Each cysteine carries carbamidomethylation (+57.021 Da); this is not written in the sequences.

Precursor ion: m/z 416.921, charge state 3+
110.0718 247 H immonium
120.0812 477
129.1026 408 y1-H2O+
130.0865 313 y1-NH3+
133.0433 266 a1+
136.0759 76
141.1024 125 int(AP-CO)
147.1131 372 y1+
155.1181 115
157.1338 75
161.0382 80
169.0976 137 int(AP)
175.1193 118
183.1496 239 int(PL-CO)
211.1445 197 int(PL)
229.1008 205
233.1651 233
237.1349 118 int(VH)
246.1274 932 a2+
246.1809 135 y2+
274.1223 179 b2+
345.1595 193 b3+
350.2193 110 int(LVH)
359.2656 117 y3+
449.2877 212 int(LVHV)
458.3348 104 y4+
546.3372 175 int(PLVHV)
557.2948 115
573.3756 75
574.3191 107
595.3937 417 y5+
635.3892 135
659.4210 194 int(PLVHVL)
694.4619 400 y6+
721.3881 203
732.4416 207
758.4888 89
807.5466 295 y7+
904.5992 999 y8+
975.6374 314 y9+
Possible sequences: {"CLAPLVHVLVK": 0.99}
Mods: only the fixed ones
Theoretical neutral mass: 1247.7424 Da
Precursor neutral mass: 1247.741 Da
Termini: one end was not made by the enzyme
Order not fixed by the main ion series: C1-L2

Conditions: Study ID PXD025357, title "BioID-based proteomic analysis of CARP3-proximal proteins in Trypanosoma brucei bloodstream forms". Species: Trypanosoma brucei. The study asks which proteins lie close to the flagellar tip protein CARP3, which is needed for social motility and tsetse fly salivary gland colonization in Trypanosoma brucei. The sample: material: cells; time: bloodstream form. The digest was prepared with trypsin. The measurements were made on Q Exactive. Processing: isotope clusters collapsed and converted to charge 1; other peaks left as measured.